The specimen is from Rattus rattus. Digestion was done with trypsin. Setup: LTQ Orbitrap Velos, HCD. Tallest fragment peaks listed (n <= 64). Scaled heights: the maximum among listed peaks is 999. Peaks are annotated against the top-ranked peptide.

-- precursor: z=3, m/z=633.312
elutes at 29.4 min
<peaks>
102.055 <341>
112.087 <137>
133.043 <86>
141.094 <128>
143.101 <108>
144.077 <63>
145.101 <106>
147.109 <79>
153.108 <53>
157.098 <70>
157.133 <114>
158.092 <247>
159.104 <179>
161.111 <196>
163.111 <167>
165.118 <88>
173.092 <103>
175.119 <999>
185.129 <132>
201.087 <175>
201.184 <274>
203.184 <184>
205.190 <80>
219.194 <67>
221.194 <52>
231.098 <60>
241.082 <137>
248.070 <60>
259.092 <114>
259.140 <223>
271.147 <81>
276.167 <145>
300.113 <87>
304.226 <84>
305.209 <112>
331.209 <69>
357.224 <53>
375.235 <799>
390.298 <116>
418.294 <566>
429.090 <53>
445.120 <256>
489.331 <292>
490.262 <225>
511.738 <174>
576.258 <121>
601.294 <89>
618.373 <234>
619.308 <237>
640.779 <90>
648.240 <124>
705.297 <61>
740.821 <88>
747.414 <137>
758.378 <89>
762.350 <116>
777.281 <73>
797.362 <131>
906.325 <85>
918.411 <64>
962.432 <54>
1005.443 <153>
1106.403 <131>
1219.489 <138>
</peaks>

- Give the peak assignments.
  175.119 y_1, 276.167 y_2, 375.235 y_3, 490.262 y_4, 619.308 y_5, 511.738 y_8^2+, 576.258 y_9^2+, 640.779 y_10^2+, 705.297 y_11^2+, 740.821 y_12^2+, 418.294 b_1, 489.331 b_2, 618.373 b_3, 747.414 b_4, 762.350 b_10^2+, 158.092 y_1-NH3, 259.140 y_2-NH3, 357.224 y_3-H2O, 601.294 y_5-H2O, 758.378 y_6-NH3, 918.411 y_7-NH3, 1005.443 y_8-NH3, 390.298 a_1, 173.092 int(AE-CO), 201.087 int(AE), 231.098 int(EE-CO), 241.082 int(EE-H2O), 248.070 int(SC[Carbamidomethyl]), 259.092 int(EE), 102.055 imm E, 112.087 imm R-NH3, 133.043 imm C(cam), 305.209 whole tag

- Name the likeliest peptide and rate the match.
  [iTRAQ8plex]-LAEEESC[Carbamidomethyl]REDVTR (secure)

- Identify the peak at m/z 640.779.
  The annotation at m/z 640.779 is y_10^2+, which stands for the last 10 residues (EESCREDVTR), charge 2+.

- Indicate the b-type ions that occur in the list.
  b1, b2, b3, b4 and b10.